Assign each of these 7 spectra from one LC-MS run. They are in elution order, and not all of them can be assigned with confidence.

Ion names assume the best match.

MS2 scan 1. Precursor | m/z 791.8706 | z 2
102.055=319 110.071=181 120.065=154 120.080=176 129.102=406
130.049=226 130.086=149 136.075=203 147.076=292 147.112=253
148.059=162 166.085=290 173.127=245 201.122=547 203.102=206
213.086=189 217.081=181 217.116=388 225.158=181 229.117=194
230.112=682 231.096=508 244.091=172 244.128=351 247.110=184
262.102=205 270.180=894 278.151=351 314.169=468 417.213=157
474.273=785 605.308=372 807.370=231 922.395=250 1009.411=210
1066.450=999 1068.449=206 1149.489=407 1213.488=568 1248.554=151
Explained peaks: 147.112 [y(1)]; 278.151 [y(2)]; 474.273 [y(4)]; 605.308 [y(5)]; 807.370 [y(7)]; 922.395 [y(8)]; 1066.450 [y(10)]; 1213.488 [y(11)]; 270.180 [b(3)]; 130.086 [y(1)-NH3]; 1149.489 [y(11)-CH4SO]; 1248.554 [y(12)-CH4SO]; 129.102 [a(2)]; 247.110 [internal VM[Oxidation]]; 417.213 [internal GIVM[Oxidation]]
Hits:
1. VGIVM[Oxidation]GSDSDMPVMK as its M+1 isotope: secure, 99%

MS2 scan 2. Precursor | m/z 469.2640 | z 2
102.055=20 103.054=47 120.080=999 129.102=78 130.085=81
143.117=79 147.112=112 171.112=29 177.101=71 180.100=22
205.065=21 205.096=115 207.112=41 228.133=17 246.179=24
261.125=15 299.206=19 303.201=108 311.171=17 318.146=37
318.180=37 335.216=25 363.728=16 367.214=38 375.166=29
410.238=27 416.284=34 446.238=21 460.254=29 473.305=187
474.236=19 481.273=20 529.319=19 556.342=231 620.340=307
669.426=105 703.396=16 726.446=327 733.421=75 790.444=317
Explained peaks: 147.112 [y(1)]; 246.179 [y(2)]; 303.201 [y(3)]; 416.284 [y(4)]; 473.305 [y(5)]; 620.340 [y(6)]; 733.421 [y(7)]; 367.214 [y(7)++]; 790.444 [y(8)]; 205.096 [b(2)]; 318.180 [b(3)]; 129.102 [y(1)-H2O]; 130.085 [y(1)-NH3]; 556.342 [y(6)-CH4SO]; 669.426 [y(7)-CH4SO]; 335.216 [y(7)-CH4SO++]; 726.446 [y(8)-CH4SO]; 177.101 [a(2)]; 460.254 [precursor-H2O++]; 143.117 [internal GI-CO]; 171.112 [internal GI]; 228.133 [internal GLG]; 261.125 [internal IM[Oxidation]]; 318.146 [internal GIM[Oxidation]]; 375.166 [internal GIM[Oxidation]G]; 120.080 [imm(F)]
Hits:
1. FGIM[Oxidation]GLGVK: secure, 99%

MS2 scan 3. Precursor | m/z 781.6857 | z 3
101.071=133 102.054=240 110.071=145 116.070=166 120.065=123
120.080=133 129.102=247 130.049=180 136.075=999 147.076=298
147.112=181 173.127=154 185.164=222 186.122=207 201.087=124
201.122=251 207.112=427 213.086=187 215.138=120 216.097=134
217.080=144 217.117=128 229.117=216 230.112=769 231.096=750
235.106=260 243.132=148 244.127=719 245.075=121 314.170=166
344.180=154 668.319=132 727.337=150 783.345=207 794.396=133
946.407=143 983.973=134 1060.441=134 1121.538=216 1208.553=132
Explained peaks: 147.112 [y(1)]; 668.319 [y(6)]; 783.345 [y(7)]; 946.407 [y(8)]; 1060.441 [y(9)]; 129.102 [y(1)-H2O]; 147.076 [y(2)-NH3++]; 136.075 [imm(Y)]
Hits:
1. IAISAN[Deamidated]GVNYDYNYDVDGSYK as its M+1 isotope: favoured, 65%
2. IAISANGVN[Deamidated]YDYNYDVDGSYK as its M+1 isotope: outside chance, 15%
3. IAISAN[Deamidated]GVN[Deamidated]YDYNYDVDGSYK: outside chance, 5%
The 1 Da shift has two readings: isotope or deamidation.

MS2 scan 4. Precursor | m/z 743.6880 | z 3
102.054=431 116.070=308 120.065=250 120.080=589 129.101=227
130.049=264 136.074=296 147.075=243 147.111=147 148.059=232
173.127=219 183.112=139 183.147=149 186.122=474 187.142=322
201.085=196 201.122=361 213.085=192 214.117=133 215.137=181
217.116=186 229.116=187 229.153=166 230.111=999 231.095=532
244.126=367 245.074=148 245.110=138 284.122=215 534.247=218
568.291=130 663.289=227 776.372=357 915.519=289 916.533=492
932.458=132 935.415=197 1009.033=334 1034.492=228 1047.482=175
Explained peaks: 147.111 [y(1)]; 534.247 [y(5)]; 663.289 [y(6)]; 776.372 [y(7)]; 932.458 [y(9)]; 1047.482 [y(10)]; 935.415 [b(8)]; 1034.492 [b(9)]; 129.101 [y(1)-H2O]; 186.122 [y(2)-H2O]; 102.054 [imm(E)]; 120.080 [imm(F)]
Hits:
1. KIMEDGFNVFDGVLETNDGK as its M+1 isotope: probable, 90%

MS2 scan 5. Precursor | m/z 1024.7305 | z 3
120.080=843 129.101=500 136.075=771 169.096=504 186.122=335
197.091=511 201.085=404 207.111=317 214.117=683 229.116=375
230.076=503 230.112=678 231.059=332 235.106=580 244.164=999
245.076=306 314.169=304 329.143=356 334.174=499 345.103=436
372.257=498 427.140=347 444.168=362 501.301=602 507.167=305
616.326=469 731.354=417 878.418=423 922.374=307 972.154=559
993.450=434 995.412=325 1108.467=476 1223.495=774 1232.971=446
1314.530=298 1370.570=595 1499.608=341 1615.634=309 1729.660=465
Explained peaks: 244.164 [y(2)]; 372.257 [y(3)]; 501.301 [y(4)]; 616.326 [y(5)]; 731.354 [y(6)]; 878.418 [y(7)]; 993.450 [y(8)]; 1108.467 [y(9)]; 1223.495 [y(10)]; 1370.570 [y(11)]; 1499.608 [y(12)]; 1729.660 [y(14)]; 995.412 [y(16)++]; 214.117 [b(2)]; 329.143 [b(3)]; 444.168 [b(4)]; 129.101 [y(1)-H2O]; 197.091 [b(2)-NH3]; 427.140 [b(4)-NH3]; 186.122 [a(2)]; 229.116 [internal LD]; 230.076 [internal ND]; 231.059 [internal DD]; 245.076 [internal DE]; 345.103 [internal NDD]; 507.167 [internal DDEF]; 120.080 [imm(F)]; 136.075 [imm(Y)]
Hits:
1. VNDDYDDDEFLDDEFDDDFDDEKPK as its M+2 isotope: secure, 99%

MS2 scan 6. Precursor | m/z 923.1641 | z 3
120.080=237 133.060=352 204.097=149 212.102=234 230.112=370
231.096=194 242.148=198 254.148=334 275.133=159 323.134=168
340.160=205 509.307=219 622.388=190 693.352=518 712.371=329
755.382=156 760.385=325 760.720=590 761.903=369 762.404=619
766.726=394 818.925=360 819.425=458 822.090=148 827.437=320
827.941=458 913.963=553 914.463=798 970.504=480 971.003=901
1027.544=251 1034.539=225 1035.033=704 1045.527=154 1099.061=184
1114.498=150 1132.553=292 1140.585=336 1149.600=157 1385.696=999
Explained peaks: 1045.527 [y(11)]; 1132.553 [y(12)]; 1385.696 [y(15)]; 693.352 [y(15)++]; 760.385 [b(6)]; 1027.544 [b(9)]; 254.148 [internal PGV]; 509.307 [internal PAVIQ]; 622.388 [internal PAVIQI]; 120.080 [imm(F)]
Hits:
1. FQEELLPAVIQIPGVSGNTGEGVQGVK as its M+1 isotope: uncertain, 60%

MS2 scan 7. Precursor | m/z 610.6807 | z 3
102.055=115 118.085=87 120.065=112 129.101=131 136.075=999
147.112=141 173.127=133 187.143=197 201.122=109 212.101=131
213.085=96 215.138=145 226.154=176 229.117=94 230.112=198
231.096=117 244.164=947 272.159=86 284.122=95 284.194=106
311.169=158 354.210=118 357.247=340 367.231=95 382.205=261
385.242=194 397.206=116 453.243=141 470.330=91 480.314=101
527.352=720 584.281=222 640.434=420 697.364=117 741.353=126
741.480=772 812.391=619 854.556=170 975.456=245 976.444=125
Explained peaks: 147.112 [y(1)]; 244.164 [y(2)]; 357.247 [y(3)]; 470.330 [y(4)]; 527.352 [y(5)]; 640.434 [y(6)]; 741.480 [y(7)]; 382.205 [b(4)]; 453.243 [b(5)]; 584.281 [b(6)]; 697.364 [b(7)]; 812.391 [b(8)]; 975.456 [b(9)]; 129.101 [y(1)-H2O]; 226.154 [y(2)-H2O]; 354.210 [a(4)]; 187.143 [internal LT-CO]; 201.122 [internal LD-CO]; 212.101 [internal PN]; 215.138 [internal LT]; 229.117 [internal LD]; 272.159 [internal TIG]; 284.194 [internal IGI]; 311.169 [internal PNV]; 385.242 [internal LTIG]; 136.075 [imm(Y)]
Hits:
1. APNVAMLDYLTIGILPK as its M+1 isotope: secure, 99%

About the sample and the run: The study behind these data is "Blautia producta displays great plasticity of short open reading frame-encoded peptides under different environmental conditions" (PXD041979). Biological source: Blautia producta ATCC 27340 = DSM 2950. Recorded for this sample: strain: DSM 2950; genome: CP039126; material: cells; time: exponential phase; medium: YCFA; extract: low-molecular-weight fraction, basic depletion (ACN/TEAB). Peptides were generated by digestion with trypsin. Fragmentation = HCD.